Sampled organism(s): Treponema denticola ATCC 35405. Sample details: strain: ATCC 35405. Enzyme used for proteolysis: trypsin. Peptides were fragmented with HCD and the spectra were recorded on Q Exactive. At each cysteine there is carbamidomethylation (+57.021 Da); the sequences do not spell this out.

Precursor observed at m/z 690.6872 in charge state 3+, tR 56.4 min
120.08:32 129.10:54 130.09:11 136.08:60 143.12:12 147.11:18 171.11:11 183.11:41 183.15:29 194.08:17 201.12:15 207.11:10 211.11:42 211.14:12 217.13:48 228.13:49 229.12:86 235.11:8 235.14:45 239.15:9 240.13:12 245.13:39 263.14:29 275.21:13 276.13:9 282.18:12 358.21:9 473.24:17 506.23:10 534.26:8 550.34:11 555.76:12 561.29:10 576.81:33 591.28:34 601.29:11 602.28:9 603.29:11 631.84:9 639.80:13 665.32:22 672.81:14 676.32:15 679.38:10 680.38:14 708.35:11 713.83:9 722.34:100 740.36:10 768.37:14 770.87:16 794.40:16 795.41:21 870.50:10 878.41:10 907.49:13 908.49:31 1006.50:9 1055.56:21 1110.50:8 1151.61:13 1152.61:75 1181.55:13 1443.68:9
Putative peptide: VYAGPE(me)HPHQAQNPIAVEV, probability 35%
What each peak is:
- 136.08: Y immonium
- 229.12: y2-H2O
- 235.14: a2
- 245.13: b2-H2O
- 263.14: b2
- 282.18: int PIA
- 601.29: b11++
- 665.32: b12++
- 676.32: int PHQAQN
- 713.83: b13-NH3++
- 722.34: b13++
- 768.37: b7
- 770.87: b14++
- 1443.68: b13